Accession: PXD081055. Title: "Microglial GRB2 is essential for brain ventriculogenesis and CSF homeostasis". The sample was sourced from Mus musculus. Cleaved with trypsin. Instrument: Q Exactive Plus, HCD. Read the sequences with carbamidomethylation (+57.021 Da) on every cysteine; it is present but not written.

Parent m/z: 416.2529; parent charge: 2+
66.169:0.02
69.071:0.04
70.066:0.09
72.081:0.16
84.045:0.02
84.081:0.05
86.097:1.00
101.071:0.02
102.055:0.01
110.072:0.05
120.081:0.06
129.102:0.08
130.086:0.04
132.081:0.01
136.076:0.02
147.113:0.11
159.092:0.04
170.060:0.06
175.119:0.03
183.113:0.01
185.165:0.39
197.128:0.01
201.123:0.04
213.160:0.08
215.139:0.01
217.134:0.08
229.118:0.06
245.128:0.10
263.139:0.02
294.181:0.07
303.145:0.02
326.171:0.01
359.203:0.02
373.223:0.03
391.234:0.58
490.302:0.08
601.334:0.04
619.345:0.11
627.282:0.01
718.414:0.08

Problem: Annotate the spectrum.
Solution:
y1	147.113
y2	294.181
y3	391.234
y4	490.302
y5	619.345
y6	718.414
b2	213.160
y1-18	129.102
y1-17	130.086
y3-18	373.223
y5-18	601.334
a2	185.165
internal VP	197.128
internal VE-28	201.123
internal PF-28	217.134
internal VE	229.118
internal PF	245.128
internal EVP	326.171
immonium P	70.066
immonium V	72.081
immonium E-18	84.045
immonium K-17	84.081
immonium L/I	86.097
immonium E	102.055
immonium F	120.081

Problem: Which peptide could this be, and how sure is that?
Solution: {"IVEVPFK": 0.99}

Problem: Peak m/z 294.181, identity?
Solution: For m/z 294.181, the assignment is y2: the last 2 residues (FK), charge 1+.

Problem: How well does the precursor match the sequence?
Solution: The m/z calculates to 416.2524, so the error is +1.3 ppm.